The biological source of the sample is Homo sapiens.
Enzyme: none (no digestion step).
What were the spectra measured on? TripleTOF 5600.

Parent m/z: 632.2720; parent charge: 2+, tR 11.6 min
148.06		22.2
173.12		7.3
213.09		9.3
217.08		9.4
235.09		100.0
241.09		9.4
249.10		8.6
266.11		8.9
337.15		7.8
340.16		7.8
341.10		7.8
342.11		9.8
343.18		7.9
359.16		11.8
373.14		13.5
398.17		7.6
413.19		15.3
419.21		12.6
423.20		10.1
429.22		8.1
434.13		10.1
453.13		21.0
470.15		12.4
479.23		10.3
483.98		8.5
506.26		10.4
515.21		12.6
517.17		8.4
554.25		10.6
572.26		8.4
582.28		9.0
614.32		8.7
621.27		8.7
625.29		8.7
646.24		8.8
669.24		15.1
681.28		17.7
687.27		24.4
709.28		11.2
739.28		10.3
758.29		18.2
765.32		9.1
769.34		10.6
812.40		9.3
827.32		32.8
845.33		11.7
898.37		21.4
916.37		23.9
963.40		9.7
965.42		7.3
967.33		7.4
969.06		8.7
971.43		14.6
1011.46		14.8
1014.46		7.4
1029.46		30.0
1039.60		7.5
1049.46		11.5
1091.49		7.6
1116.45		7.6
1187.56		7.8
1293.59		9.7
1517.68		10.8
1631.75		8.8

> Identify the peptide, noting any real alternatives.
ENDEQAASAISE
Chance of being right: 0.99

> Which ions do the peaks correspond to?
y1 at 148.06, y2 at 235.09, y4 at 419.21, y5 at 506.26, b6 at 687.27, b7 at 758.29, b8 at 845.33, b9 at 916.37, b10 at 1029.46, b11 at 1116.45, y2-H2O at 217.08, b3-H2O at 341.10, b4-H2O at 470.15, b6-H2O at 669.24, b8-H2O at 827.32, b9-H2O at 898.37, b10-H2O at 1011.46, int(DEQ) at 373.14